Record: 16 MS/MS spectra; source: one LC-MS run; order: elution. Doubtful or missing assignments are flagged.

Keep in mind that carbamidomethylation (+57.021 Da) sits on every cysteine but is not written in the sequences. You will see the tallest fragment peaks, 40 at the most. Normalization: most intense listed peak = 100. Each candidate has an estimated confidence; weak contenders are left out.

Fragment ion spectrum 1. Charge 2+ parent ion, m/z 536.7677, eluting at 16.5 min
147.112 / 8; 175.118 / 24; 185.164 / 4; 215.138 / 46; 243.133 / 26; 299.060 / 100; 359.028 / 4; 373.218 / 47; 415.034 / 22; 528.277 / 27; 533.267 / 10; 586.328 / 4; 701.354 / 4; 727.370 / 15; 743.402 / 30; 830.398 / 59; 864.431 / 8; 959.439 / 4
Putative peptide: LEEDNVPTR
Confidence: 99%
Molecular formula: C44H73N13O18
Annotated peaks: y1 +R = 175.118, y3 +PT = 373.218, y5 +NV = 586.328, y6 +D = 701.354, y7 +E = 830.398, y8 +E = 959.439, b2 +LE = 243.133, a2 = 215.138

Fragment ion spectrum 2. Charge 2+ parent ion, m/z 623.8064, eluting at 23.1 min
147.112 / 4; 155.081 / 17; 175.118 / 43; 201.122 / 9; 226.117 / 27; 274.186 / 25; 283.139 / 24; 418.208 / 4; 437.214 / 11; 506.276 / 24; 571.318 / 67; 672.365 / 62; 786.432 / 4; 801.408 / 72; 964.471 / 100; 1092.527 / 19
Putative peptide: GPQYETPAEVR
Confidence: 99%
Molecular formula: C54H83N15O19
Annotated peaks: y1 +R = 175.118, y2 +V = 274.186, y5 +PAE = 571.318, y6 +T = 672.365, y7 +E = 801.408, y8 +Y = 964.471, y9 +Q = 1092.527, b2 +GP = 155.081, b3 +Q = 283.139, PQ internal = 226.117

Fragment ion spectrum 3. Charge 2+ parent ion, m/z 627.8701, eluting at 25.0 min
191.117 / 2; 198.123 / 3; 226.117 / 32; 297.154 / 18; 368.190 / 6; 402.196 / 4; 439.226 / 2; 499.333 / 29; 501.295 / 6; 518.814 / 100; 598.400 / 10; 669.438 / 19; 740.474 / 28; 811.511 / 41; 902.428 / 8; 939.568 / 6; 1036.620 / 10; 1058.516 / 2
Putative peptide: FAPQAAAVPVRK
Confidence: 99%
Molecular formula: C58H95N17O14
Annotated peaks: y4 = 499.333, y5 +V = 598.400, y6 +A = 669.438, y7 +A = 740.474, y8 +A = 811.511, y9 +Q = 939.568, y10 +P = 1036.620, y10^2+ = 518.814, a2 = 191.117, PQ-CO internal = 198.123, PQ internal = 226.117, APQ internal = 297.154, APQA internal = 368.190, PQAAA internal = 439.226

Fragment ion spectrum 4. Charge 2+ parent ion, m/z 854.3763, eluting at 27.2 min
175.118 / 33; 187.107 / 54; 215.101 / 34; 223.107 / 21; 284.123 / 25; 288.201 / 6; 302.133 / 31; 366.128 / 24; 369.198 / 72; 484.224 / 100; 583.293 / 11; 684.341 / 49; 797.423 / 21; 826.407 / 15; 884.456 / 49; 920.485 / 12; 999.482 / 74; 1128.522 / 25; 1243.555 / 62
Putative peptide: DVSYDEDSITVDGHR
Confidence: 99%
Molecular formula: C70H106N20O30
Annotated peaks: y1 +R = 175.118, y3 +GH = 369.198, y4 +D = 484.224, y5 +V = 583.293, y6 +T = 684.341, y7 +I = 797.423, y8 +S = 884.456, y9 +D = 999.482, y10 +E = 1128.522, y11 +D = 1243.555, b2 +DV = 215.101, b3 +S = 302.133, b3-H2O = 284.123, a2 = 187.107, SYD internal = 366.128

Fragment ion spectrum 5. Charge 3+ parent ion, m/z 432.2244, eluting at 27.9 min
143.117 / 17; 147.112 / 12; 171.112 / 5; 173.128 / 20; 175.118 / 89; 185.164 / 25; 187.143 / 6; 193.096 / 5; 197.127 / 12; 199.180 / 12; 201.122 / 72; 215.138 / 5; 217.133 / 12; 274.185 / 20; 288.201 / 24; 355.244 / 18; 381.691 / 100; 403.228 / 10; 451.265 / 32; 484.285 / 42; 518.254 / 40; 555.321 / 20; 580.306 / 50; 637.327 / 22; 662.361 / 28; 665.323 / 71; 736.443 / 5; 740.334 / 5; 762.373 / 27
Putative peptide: RVVEACEYLR
Confidence: 99%
Molecular formula: C55H91N17O17S
Annotated peaks: y1 +R = 175.118, y2 +L = 288.201, y3 +Y = 451.265, y4 +E = 580.306, y5 +C = 740.334, b3 +RVV = 355.244, b4 +E = 484.285, b5 +A = 555.321

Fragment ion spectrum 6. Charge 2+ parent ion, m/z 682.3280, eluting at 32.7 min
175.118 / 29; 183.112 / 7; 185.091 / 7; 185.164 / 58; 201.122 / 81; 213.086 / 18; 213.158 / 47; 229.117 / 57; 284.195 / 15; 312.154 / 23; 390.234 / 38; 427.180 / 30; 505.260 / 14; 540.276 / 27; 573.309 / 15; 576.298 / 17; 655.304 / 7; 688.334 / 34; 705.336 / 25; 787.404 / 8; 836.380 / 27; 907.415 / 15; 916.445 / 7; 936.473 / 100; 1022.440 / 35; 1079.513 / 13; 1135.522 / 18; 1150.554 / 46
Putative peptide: EVLDAMEADSGVK
Confidence: 99%
Molecular formula: C56H94N14O23S
Annotated peaks: y4 = 390.234, y5 +D = 505.260, y6 +A = 576.298, y7 +E = 705.336, y8 +M = 836.380, y9 +A = 907.415, y10 +D = 1022.440, y11 +L = 1135.522, b2 +EV = 229.117, a2 = 201.122, VL-CO internal = 185.164, VL internal = 213.158

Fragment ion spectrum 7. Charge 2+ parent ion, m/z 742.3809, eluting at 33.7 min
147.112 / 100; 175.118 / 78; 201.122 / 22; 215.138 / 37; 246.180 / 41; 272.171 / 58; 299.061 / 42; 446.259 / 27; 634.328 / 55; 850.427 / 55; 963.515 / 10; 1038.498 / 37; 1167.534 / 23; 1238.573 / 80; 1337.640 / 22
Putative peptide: TGAGPHIFAADEAVK
Confidence: 90%
Molecular formula: C66H102N18O21
Annotated peaks: y1 +K = 147.112, y2 +V = 246.180, y4 +EA = 446.259, y8 = 850.427, y9 +I = 963.515, b7 = 634.328, b11 = 1038.498, b12 +E = 1167.534, b13 +A = 1238.573, b14 +V = 1337.640

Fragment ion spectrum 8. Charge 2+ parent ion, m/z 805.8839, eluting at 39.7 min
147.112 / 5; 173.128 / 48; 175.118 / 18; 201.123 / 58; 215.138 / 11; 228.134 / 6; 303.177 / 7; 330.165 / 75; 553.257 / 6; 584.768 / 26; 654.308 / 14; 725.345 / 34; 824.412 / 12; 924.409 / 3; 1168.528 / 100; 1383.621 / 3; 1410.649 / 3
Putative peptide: INGNCDLVATSFDGK
Confidence: 90%
Molecular formula: C67H107N19O25S
Annotated peaks: y1 +K = 147.112, y5 = 553.257, y6 +T = 654.308, y7 +A = 725.345, y8 +V = 824.412, y13 = 1383.621, b2 +IN = 228.134

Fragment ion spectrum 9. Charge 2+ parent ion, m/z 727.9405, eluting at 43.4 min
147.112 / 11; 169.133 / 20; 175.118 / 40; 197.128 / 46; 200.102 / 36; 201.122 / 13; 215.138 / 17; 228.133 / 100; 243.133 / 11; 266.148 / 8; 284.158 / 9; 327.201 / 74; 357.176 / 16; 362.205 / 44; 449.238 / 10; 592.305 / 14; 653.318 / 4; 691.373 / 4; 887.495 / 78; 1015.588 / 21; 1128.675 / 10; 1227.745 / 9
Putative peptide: VQVIKPVVGPSFGK
Confidence: 99%
Molecular formula: C69H115N17O17
Annotated peaks: y1 +K = 147.112, y6 = 592.305, y7 +V = 691.373, y9 +PV = 887.495, y10 +K = 1015.588, y11 +I = 1128.675, y12 +V = 1227.745, b2 +VQ = 228.133, b3 +V = 327.201, PV-CO internal = 169.133, PV internal = 197.128

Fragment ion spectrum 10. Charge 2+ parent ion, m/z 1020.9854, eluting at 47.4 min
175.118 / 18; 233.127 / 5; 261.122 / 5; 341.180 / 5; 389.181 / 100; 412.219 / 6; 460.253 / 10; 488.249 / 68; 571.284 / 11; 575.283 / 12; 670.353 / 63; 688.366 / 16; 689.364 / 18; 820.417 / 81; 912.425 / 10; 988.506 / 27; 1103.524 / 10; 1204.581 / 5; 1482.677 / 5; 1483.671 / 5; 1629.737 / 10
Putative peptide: TPAAAFDYTDGAAEGEVSLR
Confidence: 90%
Molecular formula: C88H133N23O33
Annotated peaks: y1 +R = 175.118, y10 = 988.506, y11 +D = 1103.524, y12 +T = 1204.581, y14 +DY = 1482.677, y15 +F = 1629.737, b4 = 341.180, b5 +A = 412.219, y14 isotope = 1483.671

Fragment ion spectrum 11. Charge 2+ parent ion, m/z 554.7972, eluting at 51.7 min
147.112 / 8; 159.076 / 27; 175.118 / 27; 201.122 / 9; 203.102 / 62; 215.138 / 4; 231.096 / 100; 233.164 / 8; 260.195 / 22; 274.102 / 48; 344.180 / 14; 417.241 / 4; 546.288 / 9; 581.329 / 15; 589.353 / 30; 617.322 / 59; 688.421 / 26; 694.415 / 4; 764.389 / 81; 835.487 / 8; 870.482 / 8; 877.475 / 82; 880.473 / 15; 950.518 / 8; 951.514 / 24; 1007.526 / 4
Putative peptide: TGDFVTIDLK
Confidence: 99%
Molecular formula: C50H81N11O17
Annotated peaks: y1 +K = 147.112, y2 +L = 260.195, y5 +TID = 589.353, y6 +V = 688.421, y7 +F = 835.487, y8 +D = 950.518, b2 +TG = 159.076, b3 +D = 274.102

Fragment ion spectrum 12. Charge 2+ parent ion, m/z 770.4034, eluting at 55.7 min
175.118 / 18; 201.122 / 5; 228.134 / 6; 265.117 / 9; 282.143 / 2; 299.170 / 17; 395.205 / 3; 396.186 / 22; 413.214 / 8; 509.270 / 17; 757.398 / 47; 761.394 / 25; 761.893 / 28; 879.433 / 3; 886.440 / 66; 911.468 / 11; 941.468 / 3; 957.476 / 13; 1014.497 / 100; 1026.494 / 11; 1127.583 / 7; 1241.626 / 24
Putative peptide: QGLNIGAPEEVAWR
Confidence: 90%
Molecular formula: C68H106N20O21
Annotated peaks: y1 +R = 175.118, y7 = 886.440, y8 +A = 957.476, y9 +G = 1014.497, y10 +I = 1127.583, y11 +N = 1241.626, b3 +QGL = 299.170, b4 +N = 413.214, b3-NH3 = 282.143, b4-H2O = 395.205, b4-NH3 = 396.186, b5-NH3 = 509.270, parent-H2O^2+ = 761.394, LN internal = 228.134, parent-H2O^2+ isotope = 761.893

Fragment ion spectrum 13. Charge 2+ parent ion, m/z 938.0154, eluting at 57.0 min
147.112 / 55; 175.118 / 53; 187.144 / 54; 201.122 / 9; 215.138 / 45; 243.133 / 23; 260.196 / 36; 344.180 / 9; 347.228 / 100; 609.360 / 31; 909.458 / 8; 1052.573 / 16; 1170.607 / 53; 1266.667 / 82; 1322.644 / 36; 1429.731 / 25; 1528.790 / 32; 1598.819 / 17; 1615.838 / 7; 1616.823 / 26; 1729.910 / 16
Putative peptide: TIELLNRPDVDYVSIK
Confidence: 99%
Molecular formula: C84H139N21O27
Annotated peaks: y1 +K = 147.112, y2 +I = 260.196, y3 +S = 347.228, y5 +YV = 609.360, b2 +TI = 215.138, b3 +E = 344.180, b9 = 1052.573, b11 +VD = 1266.667, b12 +Y = 1429.731, b13 +V = 1528.790, b14 +S = 1615.838, b14-NH3 = 1598.819, a2 = 187.144, SI internal = 201.122, IE internal = 243.133

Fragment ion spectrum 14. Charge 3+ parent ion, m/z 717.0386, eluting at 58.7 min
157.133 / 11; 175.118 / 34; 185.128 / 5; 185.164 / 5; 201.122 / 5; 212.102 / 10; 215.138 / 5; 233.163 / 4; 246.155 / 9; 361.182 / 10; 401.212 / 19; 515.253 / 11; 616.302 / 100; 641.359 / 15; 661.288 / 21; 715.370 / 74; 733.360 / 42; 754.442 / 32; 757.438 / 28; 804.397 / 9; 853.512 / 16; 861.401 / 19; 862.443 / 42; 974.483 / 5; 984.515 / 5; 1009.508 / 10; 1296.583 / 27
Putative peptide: IGDKVQLVGDDFFVTNPER
Confidence: 50%
Other possibilities: IGDKVQIVGDDFFVTNPER (50%)
Annotated peaks for the leading candidate: y1 +R = 175.118, y3 +PE = 401.212, y4 +N = 515.253, y5 +T = 616.302, y6 +V = 715.370, y7 +F = 862.443, y8 +F = 1009.508, y11 +GDD = 1296.583, b6 = 641.359, b7 +L = 754.442, b8 +V = 853.512, VT internal = 201.122, NP internal = 212.102

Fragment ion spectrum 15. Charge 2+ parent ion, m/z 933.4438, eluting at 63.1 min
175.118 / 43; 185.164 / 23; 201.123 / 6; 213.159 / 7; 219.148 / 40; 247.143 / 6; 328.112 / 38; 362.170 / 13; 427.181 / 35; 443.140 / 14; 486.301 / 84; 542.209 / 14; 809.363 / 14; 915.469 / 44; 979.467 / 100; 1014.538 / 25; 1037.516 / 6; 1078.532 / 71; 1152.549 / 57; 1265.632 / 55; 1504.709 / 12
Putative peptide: FVDPDDVVGLDCM(+15.99)LVR
Confidence: 90%
Molecular formula: C80H128N20O27S2
Annotated peaks: y1 +R = 175.118, y6 = 809.363, y8 +GL = 979.467, y9 +V = 1078.532, y13 = 1504.709, b2 +FV = 247.143, b3 +D = 362.170, y8-CH4SO = 915.469, y9-CH4SO = 1014.538, a2 = 219.148, LV-CO internal = 185.164, LV internal = 213.159, DPD internal = 328.112, VDPD internal = 427.181, DPDD internal = 443.140

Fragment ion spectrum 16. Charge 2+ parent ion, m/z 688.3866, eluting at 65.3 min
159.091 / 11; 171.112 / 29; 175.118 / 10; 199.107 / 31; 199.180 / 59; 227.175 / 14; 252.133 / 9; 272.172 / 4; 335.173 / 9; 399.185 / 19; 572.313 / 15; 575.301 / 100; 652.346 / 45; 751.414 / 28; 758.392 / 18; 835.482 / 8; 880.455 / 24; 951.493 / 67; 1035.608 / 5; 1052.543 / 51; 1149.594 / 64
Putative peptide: LLPTAEVGFLGMK
Confidence: 99%
Molecular formula: C64H106N14O17S
Annotated peaks: y3 +GMK = 335.173, y6 +GFL = 652.346, y7 +V = 751.414, y8 +E = 880.455, y9 +A = 951.493, y10 +T = 1052.543, y11 +P = 1149.594, y11^2+ = 575.301, b2 +LL = 227.175, a2 = 199.180, LG internal = 171.112, PT internal = 199.107, PTAE internal = 399.185

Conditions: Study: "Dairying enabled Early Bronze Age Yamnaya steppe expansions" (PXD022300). Ancient dental calculus from individuals of the western Eurasian steppe, from the Eneolithic to the Late Bronze Age, was analysed by shotgun palaeoproteomics. The aim was to detect dietary milk proteins and their animal source, and to test whether dairying began at the start of the Early Bronze Age. Each run is one individual's calculus extract. Recorded for this sample: organism: Homo sapiens; material: dental calculus (ancient). The peptides come from proteins digested with trypsin. Instrument used: Q Exactive HF.